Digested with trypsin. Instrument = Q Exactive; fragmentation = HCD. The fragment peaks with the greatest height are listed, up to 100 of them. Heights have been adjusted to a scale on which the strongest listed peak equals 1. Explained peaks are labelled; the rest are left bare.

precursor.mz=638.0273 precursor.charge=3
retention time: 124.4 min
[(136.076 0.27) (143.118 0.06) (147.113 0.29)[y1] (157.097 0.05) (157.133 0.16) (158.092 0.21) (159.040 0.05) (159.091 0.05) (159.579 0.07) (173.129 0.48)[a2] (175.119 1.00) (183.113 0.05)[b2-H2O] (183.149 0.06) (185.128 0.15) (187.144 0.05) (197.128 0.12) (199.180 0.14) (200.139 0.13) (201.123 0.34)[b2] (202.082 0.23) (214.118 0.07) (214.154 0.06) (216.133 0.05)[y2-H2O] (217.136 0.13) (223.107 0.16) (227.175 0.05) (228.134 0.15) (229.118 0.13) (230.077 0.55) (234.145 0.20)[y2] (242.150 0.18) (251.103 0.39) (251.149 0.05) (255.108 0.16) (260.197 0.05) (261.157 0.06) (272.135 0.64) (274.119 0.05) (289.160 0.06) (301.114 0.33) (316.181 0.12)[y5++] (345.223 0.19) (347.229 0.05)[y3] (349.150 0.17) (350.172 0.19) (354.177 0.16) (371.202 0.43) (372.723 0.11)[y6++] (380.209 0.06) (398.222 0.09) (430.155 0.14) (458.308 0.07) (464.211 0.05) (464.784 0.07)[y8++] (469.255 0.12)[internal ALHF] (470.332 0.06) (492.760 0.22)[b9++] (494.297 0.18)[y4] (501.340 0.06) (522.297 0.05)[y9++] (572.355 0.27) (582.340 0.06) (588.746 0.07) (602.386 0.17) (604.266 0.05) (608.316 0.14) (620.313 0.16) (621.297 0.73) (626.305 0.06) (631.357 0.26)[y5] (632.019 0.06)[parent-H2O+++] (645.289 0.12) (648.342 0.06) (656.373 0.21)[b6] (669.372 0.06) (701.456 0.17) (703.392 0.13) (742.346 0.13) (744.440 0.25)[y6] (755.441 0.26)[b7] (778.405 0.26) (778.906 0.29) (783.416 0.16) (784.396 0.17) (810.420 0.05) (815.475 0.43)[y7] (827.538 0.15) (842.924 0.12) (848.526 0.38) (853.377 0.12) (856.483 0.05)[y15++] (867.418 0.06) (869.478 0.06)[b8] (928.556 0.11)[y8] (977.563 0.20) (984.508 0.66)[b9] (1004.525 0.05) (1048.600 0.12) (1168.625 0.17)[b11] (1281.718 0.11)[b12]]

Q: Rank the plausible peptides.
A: SILRDAVNDLALHFLSK
Conf.: confident, 99%